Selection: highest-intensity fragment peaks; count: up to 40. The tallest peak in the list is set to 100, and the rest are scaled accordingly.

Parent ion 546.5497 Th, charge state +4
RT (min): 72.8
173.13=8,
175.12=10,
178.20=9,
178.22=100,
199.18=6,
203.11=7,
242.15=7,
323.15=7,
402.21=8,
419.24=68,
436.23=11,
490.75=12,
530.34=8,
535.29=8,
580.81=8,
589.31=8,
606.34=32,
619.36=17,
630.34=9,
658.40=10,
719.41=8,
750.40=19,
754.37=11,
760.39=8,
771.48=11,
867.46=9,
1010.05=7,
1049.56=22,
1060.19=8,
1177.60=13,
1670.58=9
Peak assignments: 175.12 = y1, 419.24 = y3, 619.36 = y5, 750.40 = y6, 1049.56 = y8, 1177.60 = y9, 589.31 = y9++, 323.15 = b3, 436.23 = b4, 535.29 = b5, 606.34 = b6, 719.41 = b7, 402.21 = y3-NH3, 580.81 = y9-NH3++, 242.15 = int(IQ)
Possible peptides:
  QGHIVAISSIQGK(gg)MSIPFR, probability 99%
Modified residues: a diglycine remnant of ubiquitin on K13 | Elemental formula: C96H159N29O27S | Monoisotopic mass: 2182.1681 Da | Matched intensity: 51% | From protein: Dehydrogenase/reductase SDR family member 7B (DHRS7B, Q6IAN0) | Species: Homo sapiens | Measured neutral mass: 2182.170 Da

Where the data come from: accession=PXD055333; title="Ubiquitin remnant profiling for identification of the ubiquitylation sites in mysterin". Sample species: Homo sapiens. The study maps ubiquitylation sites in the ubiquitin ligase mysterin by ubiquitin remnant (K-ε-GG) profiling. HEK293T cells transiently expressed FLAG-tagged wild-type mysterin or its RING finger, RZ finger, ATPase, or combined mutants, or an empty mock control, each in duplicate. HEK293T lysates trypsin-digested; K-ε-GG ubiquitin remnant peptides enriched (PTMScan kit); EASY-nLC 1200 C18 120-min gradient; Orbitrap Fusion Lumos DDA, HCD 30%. Recorded for this sample: strain: HEK293T; material: cells; genotype: mysterin RING finger mutant (H4014N) overexpression; extract: K-ε-GG ubiquitin remnant peptide enrichment. The protease used was trypsin. Fragment spectra were generated by HCD and measured on Orbitrap Fusion Lumos.